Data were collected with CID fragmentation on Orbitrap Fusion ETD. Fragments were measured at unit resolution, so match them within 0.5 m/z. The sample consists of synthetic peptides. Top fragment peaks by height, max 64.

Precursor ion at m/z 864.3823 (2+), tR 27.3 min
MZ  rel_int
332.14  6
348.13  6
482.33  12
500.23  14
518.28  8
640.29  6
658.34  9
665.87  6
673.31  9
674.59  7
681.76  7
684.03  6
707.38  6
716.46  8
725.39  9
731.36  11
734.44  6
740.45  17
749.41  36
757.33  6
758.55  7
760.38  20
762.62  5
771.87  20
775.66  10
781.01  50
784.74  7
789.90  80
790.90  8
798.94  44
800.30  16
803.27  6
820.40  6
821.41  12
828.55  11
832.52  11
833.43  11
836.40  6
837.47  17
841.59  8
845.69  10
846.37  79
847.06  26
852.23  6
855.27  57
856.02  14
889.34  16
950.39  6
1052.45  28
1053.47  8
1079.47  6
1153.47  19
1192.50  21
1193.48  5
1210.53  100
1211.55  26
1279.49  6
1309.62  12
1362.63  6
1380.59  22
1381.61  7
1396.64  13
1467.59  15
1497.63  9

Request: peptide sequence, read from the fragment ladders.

The precursor ion (m/z 864.3823, charge 2+) has a neutral mass of 1726.750 Da.

Beginning at water plus a proton (19.018), read the y ions from the C-terminus:
y ion 348.13: +329.11 = residues left unassigned
y ion 673.31: +325.18 = residues left unassigned
y ion 760.38: +87.07 = S
y ion 889.34: +128.96 = E
y ion 1052.45: +163.11 = Y
y ion 1153.47: +101.02 = T
y ion 1210.53: +57.06 = G
y ion 1309.62: +99.09 = V
y ion 1396.64: +87.02 = S
y ion 1497.63: +100.99 = T
What remains between the final y ion and the whole peptide (MH+)? 230.13 = tentatively D + D, or E + T, or M + V, order unknown

Here is the b series, read from the N-terminus and starting from a proton (1.007):
b ion 332.14: +331.13 = residues left unassigned
b ion 1192.50: +860.36 = residues left unassigned
b ion 1279.49: +86.99 = S
b ion 1380.59: +101.10 = T
b ion 1467.59: +87.00 = S
Final b -> MH+ less water: 242.16 = tentatively E + L/I, or K/Q + N, order unknown

From b 1192.50, y 673.31 and the neutral mass: 137.05 = H

What the steps support is [230.13]TSVGTYESHSTS[242.16]; they leave the rest open.

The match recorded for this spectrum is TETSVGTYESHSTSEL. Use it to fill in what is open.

- TE: calculated 230.090, observed 230.13
- EL: calculated 242.127, observed 242.16
The peptide's calculated mass is 1726.753 Da.

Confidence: 99%
Interpreted peaks:
y3	348.13
y6	673.31
y7	760.38
y8	889.34
y9	1052.45
y10	1153.47
y11	1210.53
y12	1309.62
y13	1396.64
y14	1497.63
y14(2+)	749.41
b3	332.14
b11	1192.50
b12	1279.49
b12(2+)	640.29
b13	1380.59
b14	1467.59
b14(2+)	734.44
b15(2+)	798.94
y14-18(2+)	740.45
b5-18	500.23
b7-18	658.34
b8-18	821.41
b9-18	950.39
b13-18	1362.63
b15-18(2+)	789.90
prec-18(2+)	855.27
y9 isotope	1053.47
b11 isotope	1193.48
y11 isotope	1211.55
b13 isotope	1381.61